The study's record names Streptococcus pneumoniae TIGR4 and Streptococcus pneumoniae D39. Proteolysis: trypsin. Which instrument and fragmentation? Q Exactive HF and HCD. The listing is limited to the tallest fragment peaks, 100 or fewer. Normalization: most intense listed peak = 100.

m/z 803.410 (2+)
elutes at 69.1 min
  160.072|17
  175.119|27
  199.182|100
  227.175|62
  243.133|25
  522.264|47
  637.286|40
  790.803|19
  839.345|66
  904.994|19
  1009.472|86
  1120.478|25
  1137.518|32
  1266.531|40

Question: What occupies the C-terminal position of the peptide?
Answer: R, arginine.

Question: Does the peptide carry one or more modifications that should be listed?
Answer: Nope.

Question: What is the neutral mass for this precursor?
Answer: 1604.805 Da = 2 × (m/z − 1.00728).

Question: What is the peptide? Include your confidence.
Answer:
* LILEQGISDDAFER [very strong, 99%]

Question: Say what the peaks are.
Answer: y1 at 175.119; a2 at 199.182; b2 at 227.175; internal LE at 243.133; y4 at 522.264; y5 at 637.286; y7 at 839.345; y9 at 1009.472; y10-NH3 at 1120.478; y10 at 1137.518

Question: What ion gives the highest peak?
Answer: m/z 199.182 = a2; the first 2 residues (LI), charge 1+, minus CO.

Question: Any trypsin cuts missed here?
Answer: Count: 0.